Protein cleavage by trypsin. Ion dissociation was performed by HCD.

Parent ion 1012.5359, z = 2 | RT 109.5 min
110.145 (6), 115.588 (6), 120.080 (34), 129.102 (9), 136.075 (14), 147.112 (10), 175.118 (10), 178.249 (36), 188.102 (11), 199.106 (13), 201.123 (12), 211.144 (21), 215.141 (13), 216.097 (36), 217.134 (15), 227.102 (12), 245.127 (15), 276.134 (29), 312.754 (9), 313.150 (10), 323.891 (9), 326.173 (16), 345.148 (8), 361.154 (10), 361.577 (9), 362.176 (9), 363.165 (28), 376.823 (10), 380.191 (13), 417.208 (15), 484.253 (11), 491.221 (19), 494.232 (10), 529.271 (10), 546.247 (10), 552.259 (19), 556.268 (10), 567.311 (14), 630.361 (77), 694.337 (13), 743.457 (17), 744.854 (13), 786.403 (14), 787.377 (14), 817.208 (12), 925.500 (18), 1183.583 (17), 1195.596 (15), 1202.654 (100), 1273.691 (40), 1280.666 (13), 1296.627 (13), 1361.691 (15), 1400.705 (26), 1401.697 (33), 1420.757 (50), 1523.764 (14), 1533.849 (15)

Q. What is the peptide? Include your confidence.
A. NTFQIFAPSQFLPTWVK [99%]

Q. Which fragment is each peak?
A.
Imm-F	120.08
y1-H2O	129.10
y1	147.11
a2	188.10
int PT	199.11
int LP	211.14
b2	216.10
int FQ	276.13
int PSQ	313.15
b3	363.17
int PTWV	484.25
b4	491.22
y5	630.36
y10	1202.65
y11	1273.69
y12	1420.76
y13	1533.85

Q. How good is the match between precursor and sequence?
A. Against the calculated m/z of 1012.5356, the error is +0.3 ppm.

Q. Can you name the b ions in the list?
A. b2, b3 and b4.